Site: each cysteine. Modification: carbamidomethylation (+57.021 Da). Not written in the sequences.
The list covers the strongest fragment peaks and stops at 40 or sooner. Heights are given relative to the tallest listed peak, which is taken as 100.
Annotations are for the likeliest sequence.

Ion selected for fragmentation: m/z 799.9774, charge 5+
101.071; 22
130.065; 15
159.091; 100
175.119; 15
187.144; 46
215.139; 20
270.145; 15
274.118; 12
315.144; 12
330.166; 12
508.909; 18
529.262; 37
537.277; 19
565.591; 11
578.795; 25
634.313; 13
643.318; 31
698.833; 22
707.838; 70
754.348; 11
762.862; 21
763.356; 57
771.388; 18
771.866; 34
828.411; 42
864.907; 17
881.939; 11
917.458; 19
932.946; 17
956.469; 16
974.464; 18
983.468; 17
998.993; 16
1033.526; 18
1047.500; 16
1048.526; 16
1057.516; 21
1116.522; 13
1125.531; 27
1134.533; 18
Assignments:
175.119: y1 +R
537.277: y4 +SFQ
771.388: y6 +PH
828.411: y7 +G
956.469: y8 +Q
1057.516: y9 +T
529.262: y9++
578.795: y10++ +V
643.318: y11++ +E
707.838: y12++ +E
771.866: y13++ +Q
864.907: y14++ +W
215.139: b2 +TL
330.166: b3 +D
932.946: b17++
983.468: b18++ +T
1047.500: b19++ +Q
1134.533: b21++ +SS
634.313: y11-H2O++
698.833: y12-H2O++
762.862: y13-H2O++
763.356: y13-NH3++
974.464: b18-H2O++
1125.531: b21-H2O++
187.144: a2
274.118: int. SW
315.144: int. WQ
101.071: immonium Q
159.091: immonium W
Call: TLDWDKQGSTAVHPQEATQSSWQEEVTQGPHSFQR
Posterior probability: 90%
Molecular formula: C172H255N51O60; Calculated mass: 3994.8470 Da; Cleavages seen: 16 of 34; Organism: Mus musculus; Order taken from the database: T1-L2, W4-A17, P30-H31, S32-Q34

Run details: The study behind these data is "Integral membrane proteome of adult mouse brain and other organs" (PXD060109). Organism of origin: Mus musculus. Experimental condition: genotype: wild type; material: lung; extract: integral membrane fraction (carbonate-extracted); time: adult. Digest: trypsin.